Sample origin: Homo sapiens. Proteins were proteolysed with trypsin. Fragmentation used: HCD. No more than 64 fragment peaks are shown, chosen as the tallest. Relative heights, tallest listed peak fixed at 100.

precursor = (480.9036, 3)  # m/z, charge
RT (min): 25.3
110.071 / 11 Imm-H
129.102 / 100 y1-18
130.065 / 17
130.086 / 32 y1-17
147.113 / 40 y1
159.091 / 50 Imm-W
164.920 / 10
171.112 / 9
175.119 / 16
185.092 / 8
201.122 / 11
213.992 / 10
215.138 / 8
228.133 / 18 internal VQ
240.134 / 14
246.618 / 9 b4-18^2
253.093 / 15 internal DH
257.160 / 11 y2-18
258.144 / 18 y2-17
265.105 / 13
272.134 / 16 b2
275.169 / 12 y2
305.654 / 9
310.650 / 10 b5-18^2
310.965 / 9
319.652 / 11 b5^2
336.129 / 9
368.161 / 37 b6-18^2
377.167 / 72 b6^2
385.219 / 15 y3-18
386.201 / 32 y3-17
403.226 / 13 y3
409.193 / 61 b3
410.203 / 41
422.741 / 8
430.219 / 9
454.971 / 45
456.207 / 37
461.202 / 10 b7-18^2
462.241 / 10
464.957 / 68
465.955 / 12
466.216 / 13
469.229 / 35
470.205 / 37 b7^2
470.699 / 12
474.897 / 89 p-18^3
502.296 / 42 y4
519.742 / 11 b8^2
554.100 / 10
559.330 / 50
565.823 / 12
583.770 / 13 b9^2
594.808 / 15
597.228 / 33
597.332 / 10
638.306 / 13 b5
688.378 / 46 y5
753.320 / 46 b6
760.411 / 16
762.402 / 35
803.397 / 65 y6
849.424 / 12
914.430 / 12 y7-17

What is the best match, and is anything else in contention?
RDHTQDWVQQK - 0.99

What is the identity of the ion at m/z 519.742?
The peak at m/z 519.742 belongs to b8^2, i.e. the first 8 residues (RDHTQDWV), charge 2+.

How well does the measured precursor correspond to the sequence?
The theoretical m/z is 480.9041, which gives an error of -1.1 ppm.

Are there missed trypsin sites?
1, on the C-terminal side of R1.